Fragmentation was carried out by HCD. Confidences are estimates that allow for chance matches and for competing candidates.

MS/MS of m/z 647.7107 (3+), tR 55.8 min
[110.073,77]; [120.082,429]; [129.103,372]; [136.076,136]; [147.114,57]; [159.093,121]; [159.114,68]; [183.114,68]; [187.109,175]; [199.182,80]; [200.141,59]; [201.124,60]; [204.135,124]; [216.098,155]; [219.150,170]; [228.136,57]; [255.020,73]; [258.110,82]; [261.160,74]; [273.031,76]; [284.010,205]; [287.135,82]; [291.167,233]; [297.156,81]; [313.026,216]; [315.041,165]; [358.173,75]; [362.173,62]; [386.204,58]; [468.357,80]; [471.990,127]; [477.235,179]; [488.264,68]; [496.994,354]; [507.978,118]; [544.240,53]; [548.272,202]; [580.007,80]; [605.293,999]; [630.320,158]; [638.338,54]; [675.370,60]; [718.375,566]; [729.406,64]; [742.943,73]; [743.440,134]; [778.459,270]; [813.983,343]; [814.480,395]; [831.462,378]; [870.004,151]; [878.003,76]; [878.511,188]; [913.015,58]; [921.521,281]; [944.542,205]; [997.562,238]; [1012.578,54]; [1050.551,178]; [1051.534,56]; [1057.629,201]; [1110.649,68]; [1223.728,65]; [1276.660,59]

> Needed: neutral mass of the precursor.
(m/z − 1.00728) × 3 = 1940.110 Da.

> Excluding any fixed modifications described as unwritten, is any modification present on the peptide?
No modification to report.

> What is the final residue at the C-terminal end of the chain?
K, that is, lysine.

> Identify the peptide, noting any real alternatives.
VYRATHRLLLLGAGESGK, very high

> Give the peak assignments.
147.114: y1, 204.135: y2, 291.167: y3, 477.235: y5, 548.272: y6, 605.293: y7, 718.375: y8, 831.462: y9, 944.542: y10, 1057.629: y11, 921.521: y17++, 997.562: b8, 1110.649: b9, 1223.728: b10, 129.103: y1-H2O, 187.109: y2-NH3, 913.015: y17-NH3++, 258.110: AGE internal, 110.073: immonium H, 136.076: immonium Y

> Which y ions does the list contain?
y1, y2, y3, y5, y6, y7, y8, y9, y10, y11 and y17.

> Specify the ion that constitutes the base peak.
The m/z 605.293 peak is y7, meaning the last 7 residues (GAGESGK), charge 1+.

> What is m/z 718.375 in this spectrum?
m/z 718.375 corresponds to y8, i.e. the last 8 residues (LGAGESGK), charge 1+.